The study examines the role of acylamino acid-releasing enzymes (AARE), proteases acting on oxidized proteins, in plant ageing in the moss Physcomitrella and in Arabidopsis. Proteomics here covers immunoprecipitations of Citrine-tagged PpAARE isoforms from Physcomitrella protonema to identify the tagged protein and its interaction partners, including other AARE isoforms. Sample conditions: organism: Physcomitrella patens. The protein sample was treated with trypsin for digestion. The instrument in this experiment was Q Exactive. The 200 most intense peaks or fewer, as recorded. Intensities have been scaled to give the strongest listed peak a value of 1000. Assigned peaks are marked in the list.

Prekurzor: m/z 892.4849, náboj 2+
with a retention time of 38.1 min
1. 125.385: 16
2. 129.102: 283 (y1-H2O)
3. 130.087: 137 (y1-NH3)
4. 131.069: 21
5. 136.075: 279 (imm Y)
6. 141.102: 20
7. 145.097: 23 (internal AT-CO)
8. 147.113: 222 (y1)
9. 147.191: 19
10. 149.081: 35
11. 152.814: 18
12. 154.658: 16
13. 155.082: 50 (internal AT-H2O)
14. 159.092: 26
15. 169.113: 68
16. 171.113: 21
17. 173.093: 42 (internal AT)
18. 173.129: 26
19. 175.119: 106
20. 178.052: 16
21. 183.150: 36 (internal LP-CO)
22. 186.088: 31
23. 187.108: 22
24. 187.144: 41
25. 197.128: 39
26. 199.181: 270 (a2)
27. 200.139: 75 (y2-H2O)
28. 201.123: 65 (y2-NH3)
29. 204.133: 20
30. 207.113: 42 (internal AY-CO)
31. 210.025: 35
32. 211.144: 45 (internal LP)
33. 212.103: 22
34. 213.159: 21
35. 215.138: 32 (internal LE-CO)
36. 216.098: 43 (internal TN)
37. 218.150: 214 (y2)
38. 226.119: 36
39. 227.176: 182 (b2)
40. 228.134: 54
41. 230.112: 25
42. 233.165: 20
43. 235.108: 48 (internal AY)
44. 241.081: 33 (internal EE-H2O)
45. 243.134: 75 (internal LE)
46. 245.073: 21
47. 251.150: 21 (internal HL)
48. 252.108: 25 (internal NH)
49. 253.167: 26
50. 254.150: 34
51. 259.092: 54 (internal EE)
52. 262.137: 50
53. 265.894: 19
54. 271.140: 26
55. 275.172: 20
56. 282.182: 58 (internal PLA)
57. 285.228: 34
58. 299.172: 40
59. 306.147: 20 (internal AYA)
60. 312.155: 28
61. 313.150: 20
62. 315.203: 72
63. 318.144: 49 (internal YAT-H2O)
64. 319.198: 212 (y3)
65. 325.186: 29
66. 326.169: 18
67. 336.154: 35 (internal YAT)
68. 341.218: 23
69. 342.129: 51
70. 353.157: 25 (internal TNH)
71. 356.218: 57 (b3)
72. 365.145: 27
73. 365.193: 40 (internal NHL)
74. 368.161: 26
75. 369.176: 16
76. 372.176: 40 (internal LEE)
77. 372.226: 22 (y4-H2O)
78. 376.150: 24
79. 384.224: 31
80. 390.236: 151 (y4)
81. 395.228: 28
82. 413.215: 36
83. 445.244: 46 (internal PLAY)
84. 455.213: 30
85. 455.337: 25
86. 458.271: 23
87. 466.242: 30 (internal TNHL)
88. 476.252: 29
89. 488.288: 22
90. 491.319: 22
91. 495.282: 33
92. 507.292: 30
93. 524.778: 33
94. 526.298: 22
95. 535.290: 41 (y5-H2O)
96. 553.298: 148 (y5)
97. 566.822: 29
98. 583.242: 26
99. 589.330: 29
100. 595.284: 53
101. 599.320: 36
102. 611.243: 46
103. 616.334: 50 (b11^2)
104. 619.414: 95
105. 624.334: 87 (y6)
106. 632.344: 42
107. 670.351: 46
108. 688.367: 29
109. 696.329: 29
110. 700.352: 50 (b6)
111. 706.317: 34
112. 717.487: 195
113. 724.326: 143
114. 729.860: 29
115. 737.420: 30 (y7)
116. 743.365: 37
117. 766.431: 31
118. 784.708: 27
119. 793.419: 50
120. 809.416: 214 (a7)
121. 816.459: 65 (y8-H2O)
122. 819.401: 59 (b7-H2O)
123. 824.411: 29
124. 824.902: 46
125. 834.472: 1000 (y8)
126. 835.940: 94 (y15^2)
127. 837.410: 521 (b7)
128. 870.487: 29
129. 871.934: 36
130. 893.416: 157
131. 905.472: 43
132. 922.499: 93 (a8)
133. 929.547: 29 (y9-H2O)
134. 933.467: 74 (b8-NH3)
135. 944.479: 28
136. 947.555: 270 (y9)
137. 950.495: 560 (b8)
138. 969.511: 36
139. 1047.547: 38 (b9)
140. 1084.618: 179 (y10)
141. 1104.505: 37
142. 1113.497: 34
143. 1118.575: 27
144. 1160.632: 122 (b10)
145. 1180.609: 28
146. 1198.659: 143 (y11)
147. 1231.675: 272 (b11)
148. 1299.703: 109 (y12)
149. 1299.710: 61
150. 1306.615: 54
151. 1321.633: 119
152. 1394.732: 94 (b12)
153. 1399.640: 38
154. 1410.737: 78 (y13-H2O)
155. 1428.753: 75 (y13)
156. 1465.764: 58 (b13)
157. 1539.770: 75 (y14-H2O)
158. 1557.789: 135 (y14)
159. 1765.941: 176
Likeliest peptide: ILEETNHLPLAYATAK
Confidence in the match: secure
Alternatives: none close
Modified residues: none
Precursor mass error: +2.0 ppm
Bond coverage: 15 of 15
Observed mass: 1782.955 Da
Order not fixed by the main ion series: none